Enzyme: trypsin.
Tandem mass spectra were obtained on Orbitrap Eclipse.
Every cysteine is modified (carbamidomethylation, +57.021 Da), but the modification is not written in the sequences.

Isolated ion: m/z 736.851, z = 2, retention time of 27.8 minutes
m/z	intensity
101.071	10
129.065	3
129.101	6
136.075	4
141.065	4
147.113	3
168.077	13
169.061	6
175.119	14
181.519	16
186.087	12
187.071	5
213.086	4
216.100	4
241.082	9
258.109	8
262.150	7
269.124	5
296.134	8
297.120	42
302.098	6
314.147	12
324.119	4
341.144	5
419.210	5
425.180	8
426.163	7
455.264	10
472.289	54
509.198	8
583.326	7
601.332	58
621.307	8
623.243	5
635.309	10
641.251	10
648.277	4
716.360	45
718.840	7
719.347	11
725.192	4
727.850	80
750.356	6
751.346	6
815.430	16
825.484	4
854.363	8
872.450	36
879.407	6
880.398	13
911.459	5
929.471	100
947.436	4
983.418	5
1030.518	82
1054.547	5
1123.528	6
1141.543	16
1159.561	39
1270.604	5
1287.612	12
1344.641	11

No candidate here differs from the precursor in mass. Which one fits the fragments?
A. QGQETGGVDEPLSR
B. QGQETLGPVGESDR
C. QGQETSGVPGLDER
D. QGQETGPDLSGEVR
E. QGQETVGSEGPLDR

QGQETGGVDEPLSR, option A.

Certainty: secure
Explained peaks: 101.071 a(1); 168.077 b(2)-18; 169.061 b(2)-17; 175.119 y(1); 186.087 b(2); 216.100 int(TGG); 258.109 int(QE); 262.150 y(2); 296.134 b(3)-18; 297.120 b(3)-17; 314.147 b(3); 425.180 b(4)-18; 426.163 b(4)-17; 455.264 y(4)-17; 472.289 y(4); 583.326 y(5)-18; 601.332 y(5); 635.309 y(12)-18(2+); 641.251 b(7)-17; 716.360 y(6); 727.850 parent-18(2+); 815.430 y(7); 854.363 b(9)-18; 872.450 y(8); 911.459 y(9)-18; 929.471 y(9); 983.418 b(10)-18; 1030.518 y(10); 1141.543 y(11)-18; 1159.561 y(11); 1270.604 y(12)-17; 1287.612 y(12); 1344.641 y(13)